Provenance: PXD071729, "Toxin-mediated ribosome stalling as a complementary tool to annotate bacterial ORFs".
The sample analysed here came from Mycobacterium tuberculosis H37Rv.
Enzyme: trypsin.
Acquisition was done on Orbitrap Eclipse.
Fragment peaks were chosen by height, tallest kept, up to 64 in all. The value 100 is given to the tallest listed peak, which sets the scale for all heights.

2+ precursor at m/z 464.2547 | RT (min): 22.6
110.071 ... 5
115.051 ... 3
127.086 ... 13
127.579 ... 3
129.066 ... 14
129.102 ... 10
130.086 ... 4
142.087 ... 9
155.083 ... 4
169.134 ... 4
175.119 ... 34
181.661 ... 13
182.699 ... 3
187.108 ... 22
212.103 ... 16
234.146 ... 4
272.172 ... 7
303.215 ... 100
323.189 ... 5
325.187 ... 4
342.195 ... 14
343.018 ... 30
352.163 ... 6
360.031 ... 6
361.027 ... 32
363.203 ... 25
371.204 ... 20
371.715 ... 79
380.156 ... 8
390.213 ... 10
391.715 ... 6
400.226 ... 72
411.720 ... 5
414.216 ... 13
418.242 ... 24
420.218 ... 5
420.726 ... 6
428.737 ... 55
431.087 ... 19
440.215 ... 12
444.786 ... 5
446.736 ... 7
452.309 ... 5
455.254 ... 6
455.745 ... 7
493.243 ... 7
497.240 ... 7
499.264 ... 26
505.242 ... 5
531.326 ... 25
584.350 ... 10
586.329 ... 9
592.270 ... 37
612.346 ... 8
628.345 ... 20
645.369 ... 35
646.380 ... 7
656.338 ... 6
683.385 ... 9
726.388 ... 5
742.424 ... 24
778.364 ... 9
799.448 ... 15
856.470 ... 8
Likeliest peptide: AGGPNLDKR
Conf.: 99%
Chemical formula: C38H66N14O13; Calculated mass: 926.4934 Da; Error: +1.6 ppm; Intensity explained: 61%; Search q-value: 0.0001; Measured neutral mass: 926.495 Da; Order taken from the database: none
Assignments: 175.119 -> y1; 303.215 -> y2; 418.242 -> y3; 531.326 -> y4; 645.369 -> y5; 323.189 -> y5^2; 742.424 -> y6; 371.715 -> y6^2; 799.448 -> y7; 400.226 -> y7^2; 856.470 -> y8; 428.737 -> y8^2; 129.066 -> b2; 628.345 -> y5-NH3; 363.203 -> y6-NH3^2; 391.715 -> y7-NH3^2; 380.156 -> b5-NH3; 493.243 -> b6-NH3; 455.254 -> precursor-H2O^2; 455.745 -> precursor-NH3^2; 115.051 -> int GG; 127.086 -> int GP-CO; 155.083 -> int GP; 212.103 -> int PN; 325.187 -> int PNL; 440.215 -> int PNLD